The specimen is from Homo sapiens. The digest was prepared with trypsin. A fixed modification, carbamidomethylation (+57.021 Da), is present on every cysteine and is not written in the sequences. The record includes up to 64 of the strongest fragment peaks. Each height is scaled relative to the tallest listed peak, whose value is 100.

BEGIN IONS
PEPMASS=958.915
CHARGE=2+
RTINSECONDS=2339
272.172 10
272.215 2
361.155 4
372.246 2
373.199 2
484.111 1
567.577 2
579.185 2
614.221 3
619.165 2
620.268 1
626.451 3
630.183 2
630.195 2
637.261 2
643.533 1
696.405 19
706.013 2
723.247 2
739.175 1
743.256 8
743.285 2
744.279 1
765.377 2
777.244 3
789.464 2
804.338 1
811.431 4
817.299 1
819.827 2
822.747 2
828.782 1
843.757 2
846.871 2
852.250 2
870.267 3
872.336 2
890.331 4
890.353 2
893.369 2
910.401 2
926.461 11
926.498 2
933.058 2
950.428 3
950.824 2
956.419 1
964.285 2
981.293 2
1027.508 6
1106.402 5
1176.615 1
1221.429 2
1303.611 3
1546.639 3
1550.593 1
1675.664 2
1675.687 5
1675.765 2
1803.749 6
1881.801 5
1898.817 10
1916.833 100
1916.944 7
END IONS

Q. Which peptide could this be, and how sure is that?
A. IQEY[Phospho]EFTDDPIDVPR (prob. 0.99)

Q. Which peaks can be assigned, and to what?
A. y2 +PR (272.172), y6 (696.405), y7 +D (811.431), y8 +D (926.461), y9 +T (1027.508), y11 +EF (1303.611), y12 +Y[Phospho] (1546.639), y13 +E (1675.687), y14 +Q (1803.749), b4 (614.221), b5 +E (743.256), b6 +F (890.331), b8 +TD (1106.402), b9 +D (1221.429), y14-H2O^2 (893.369), b6-H2O (872.336), p (1916.833), int QEY[Phospho]E (630.183)

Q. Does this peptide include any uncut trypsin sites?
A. Zero.

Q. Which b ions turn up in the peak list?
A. b4, b5, b6, b8 and b9.